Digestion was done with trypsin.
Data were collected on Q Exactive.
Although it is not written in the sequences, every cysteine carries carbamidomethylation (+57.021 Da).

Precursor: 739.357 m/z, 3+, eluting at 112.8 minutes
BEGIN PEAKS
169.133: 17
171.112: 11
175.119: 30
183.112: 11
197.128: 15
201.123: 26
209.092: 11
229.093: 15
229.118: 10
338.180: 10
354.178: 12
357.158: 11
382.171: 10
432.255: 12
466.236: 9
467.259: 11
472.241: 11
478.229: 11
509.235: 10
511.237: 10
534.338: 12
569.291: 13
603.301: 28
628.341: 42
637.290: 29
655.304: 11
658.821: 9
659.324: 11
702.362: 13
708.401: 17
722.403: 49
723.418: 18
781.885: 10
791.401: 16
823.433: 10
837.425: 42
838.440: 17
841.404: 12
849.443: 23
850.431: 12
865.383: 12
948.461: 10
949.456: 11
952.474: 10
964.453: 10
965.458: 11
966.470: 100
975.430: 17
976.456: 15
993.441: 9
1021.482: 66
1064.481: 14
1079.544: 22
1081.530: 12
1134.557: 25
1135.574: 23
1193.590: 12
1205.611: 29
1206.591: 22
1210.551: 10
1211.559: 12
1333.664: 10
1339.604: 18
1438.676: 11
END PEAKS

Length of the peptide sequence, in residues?
The peptide is 19 residues long.

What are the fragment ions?
175.119 [y1 +R], 338.180 [y2 +Y], 466.236 [y3 +Q], 603.301 [y4 +H], 702.362 [y5 +V], 849.443 [y6 +F], 964.453 [y7 +D], 1021.482 [y8 +G], 511.237 [y8^2+], 1134.557 [y9 +L], 1205.611 [y10 +A], 1333.664 [y11 +Q], 655.304 [b6], 658.821 [y11-NH3^2+], 209.092 [b2-NH3], 509.235 [b5-H2O], 637.290 [b6-H2O], 865.383 [b8-H2O], 993.441 [b9-H2O], 1064.481 [b10-H2O], 357.158 [internal QPM], 659.324 [y11-NH3^2+ M+1], 965.458 [y7 M+1]

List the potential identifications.
QPVSDQPMQALGDFVHQYR (prob. 99%)

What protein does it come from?
LRPPRC (MEDL_48051, A0A8S3TNW7), residues 69 to 87; number of other genes with the same peptide: 1.